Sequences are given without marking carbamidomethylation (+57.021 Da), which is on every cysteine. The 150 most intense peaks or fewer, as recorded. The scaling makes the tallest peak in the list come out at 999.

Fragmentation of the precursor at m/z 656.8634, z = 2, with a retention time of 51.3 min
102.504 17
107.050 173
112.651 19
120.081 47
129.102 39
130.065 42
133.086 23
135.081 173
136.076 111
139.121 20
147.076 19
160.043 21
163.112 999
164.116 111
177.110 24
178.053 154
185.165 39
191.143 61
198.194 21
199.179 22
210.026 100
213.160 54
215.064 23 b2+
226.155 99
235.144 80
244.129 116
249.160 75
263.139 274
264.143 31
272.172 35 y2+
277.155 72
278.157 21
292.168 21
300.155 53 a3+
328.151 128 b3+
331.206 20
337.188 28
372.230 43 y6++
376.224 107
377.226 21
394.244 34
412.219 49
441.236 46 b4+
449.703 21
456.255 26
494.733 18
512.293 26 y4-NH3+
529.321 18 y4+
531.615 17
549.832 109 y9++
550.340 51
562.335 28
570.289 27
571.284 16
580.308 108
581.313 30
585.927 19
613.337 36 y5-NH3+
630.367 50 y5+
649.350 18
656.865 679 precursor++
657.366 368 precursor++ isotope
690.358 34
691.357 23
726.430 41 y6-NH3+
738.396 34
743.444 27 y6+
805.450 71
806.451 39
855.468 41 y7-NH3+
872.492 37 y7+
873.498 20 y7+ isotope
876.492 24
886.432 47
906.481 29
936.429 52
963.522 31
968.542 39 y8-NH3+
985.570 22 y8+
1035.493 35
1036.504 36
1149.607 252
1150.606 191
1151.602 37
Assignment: (+42.01)-GDILEITTRPR (99%)
Precursor error: -1.8 ppm
Bonds covered: 7 of 10
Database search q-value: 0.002
Order taken from the database: G1-D2, T8-R9, P10-R11

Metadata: The peptides result from digestion with trypsin. Run on Q Exactive, fragmented with HCD.